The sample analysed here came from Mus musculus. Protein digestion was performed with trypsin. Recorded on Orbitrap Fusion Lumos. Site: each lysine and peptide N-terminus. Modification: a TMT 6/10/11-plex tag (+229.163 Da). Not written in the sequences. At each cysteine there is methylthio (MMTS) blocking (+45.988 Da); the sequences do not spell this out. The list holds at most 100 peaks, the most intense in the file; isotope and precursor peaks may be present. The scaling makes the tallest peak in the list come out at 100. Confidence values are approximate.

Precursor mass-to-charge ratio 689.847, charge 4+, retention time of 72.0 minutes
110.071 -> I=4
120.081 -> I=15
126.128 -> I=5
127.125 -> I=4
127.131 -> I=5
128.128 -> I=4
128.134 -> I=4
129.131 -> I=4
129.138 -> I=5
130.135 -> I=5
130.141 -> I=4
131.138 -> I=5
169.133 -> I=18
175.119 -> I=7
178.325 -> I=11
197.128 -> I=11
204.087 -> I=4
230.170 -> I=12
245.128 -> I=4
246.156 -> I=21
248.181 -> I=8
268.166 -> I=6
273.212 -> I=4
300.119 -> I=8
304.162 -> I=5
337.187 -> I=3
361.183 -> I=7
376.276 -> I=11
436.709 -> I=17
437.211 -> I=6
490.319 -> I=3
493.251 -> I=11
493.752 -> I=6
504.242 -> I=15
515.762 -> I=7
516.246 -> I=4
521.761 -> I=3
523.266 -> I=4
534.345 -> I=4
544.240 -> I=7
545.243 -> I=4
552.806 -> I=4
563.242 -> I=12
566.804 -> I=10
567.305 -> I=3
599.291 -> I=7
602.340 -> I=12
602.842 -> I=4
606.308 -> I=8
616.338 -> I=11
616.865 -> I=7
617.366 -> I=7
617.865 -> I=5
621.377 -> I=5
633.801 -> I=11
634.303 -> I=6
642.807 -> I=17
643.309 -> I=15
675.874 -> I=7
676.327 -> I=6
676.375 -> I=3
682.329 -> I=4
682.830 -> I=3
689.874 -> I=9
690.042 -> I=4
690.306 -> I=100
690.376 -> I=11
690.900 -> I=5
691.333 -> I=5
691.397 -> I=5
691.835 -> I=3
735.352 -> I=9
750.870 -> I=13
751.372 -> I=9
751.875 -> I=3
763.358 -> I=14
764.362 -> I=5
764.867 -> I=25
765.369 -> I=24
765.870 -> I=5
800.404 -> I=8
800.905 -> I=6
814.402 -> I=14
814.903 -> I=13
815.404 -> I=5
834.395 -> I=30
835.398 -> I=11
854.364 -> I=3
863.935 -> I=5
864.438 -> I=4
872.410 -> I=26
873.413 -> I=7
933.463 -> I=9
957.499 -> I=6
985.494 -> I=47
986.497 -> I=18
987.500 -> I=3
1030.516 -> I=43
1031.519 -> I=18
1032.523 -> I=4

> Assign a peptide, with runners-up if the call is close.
{"FNDEHIPDSPFVVPVASLSDDAR": 0.99}

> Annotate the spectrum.
110.07 immonium H, 120.08 immonium F, 126.13 tag reporter, 127.13 tag reporter, 127.13 tag reporter, 128.13 tag reporter, 128.13 tag reporter, 129.13 tag reporter, 129.14 tag reporter, 130.14 tag reporter, 130.14 tag reporter, 131.14 tag reporter, 169.13 internal-VP-28, 175.12 y1, 197.13 internal-VP, 230.17 cleaved tag, 245.13 internal-PF, 246.16 y2, 268.17 internal-PVA, 300.12 internal-PDS, 361.18 y3, 436.71 b5^2, 437.21 b5^2 13C, 493.25 b6^2, 493.75 b6^2 13C, 515.76 y10^2, 544.24 internal-PDSPF, 545.24 internal-PDSPF 13C, 563.24 y5, 599.29 b8^2, 606.31 b3, 633.80 b9-18^2, 634.30 b9-18^2 13C, 642.81 b9^2, 643.31 internal-PDSPFV, 676.33 y6, 682.33 b10-18^2, 682.83 b10-18^2 13C, 735.35 b4, 763.36 y7, 764.36 y7 13C, 764.87 b11^2, 765.37 b11^2 13C, 765.87 b11^2 13C2, 814.40 b12^2, 814.90 b12^2 13C, 815.40 b12^2 13C2, 834.40 y8, 835.40 y8 13C, 863.94 b13^2, 864.44 b13^2 13C, 872.41 b5, 873.41 b5 13C, 933.46 y9, 957.50 a6, 985.49 b6, 986.50 b6 13C, 987.50 b6 13C2, 1030.52 y10, 1031.52 y10 13C, 1032.52 y10 13C2

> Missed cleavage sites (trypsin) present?
Zero missed sites.